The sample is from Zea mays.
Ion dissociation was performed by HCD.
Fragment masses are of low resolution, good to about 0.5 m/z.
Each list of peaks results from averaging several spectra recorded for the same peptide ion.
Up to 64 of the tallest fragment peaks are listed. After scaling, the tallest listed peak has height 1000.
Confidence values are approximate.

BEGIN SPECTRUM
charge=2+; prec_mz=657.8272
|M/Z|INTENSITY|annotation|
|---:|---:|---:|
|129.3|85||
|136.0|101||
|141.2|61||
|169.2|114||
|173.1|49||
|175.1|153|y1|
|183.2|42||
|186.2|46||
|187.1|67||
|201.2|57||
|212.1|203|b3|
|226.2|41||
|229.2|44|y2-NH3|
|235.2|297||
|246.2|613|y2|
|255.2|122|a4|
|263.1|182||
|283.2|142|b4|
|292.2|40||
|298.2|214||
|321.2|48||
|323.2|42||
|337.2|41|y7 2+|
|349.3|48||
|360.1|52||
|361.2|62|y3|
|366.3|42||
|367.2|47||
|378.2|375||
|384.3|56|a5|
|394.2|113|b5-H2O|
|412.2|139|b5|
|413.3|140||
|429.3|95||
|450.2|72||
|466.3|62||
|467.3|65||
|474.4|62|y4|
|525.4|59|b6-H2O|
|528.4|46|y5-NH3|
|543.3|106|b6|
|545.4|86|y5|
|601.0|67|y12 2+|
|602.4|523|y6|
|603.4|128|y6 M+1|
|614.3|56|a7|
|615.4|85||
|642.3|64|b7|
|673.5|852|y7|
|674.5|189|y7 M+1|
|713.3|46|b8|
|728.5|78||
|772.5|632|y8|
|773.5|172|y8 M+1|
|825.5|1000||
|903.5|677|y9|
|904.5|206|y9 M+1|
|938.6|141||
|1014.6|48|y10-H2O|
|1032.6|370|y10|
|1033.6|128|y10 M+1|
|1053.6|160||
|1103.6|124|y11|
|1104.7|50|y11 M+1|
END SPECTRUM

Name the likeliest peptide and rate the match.
- GGPAEMVAGALDAR (99%)

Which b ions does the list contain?
b3, b4, b5, b6, b7 and b8.

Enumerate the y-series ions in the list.
y1, y2, y3, y4, y5, y6, y7, y8, y9, y10, y11 and y12.

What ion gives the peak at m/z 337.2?
The signal at m/z 337.2 is annotated y7 2+: the last 7 residues (AGALDAR), charge 2+.